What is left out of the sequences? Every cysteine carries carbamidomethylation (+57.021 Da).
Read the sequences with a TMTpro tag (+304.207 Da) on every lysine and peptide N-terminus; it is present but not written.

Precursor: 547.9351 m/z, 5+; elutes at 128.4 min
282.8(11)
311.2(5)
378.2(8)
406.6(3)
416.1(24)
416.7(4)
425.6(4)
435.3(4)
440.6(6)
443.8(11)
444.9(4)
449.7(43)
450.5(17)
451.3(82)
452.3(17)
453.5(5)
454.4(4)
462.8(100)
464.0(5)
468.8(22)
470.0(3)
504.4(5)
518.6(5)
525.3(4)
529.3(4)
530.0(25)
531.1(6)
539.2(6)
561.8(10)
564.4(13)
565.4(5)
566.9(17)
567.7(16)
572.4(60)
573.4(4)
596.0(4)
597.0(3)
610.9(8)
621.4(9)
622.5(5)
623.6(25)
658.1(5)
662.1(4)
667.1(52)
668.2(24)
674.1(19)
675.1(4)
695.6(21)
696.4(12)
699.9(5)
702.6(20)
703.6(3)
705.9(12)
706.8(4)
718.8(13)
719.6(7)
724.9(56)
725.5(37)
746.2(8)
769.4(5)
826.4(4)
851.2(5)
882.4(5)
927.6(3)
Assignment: LKGPQITGPSLEGDLGLK (99%)
Modified residues: only the fixed ones
Theoretical neutral mass: 2734.6415 Da
Share of listed intensity explained: 31%
Organism: Homo sapiens
Residues whose order the peaks leave open: L1-Q5, P9-L11, E12-L15
Ions assigned:
y2++ 282.8
y1 451.3
y1 13C 452.3
y2 564.4
y2 13C 565.4
b5++ 566.9
y3 621.4
b6++ 623.6
y10++ 667.1
b7++ 674.1
y11++ 695.6
b8++ 702.6
b11++ 851.2

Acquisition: The sample derives from Homo sapiens. The sample: strain: HEK293A; material: cells; extract: streptavidin pulldown of biotinylated proteins; multiplexed conditions: Galphaq(Q209L)-TurboID, Galphaq(wild type)-TurboID, TurboID-CaaX control. The peptides come from proteins digested with trypsin. For these measurements the instrument was Orbitrap Fusion and fragmentation was done by CID. Expect fragment mass errors of up to 0.5 m/z.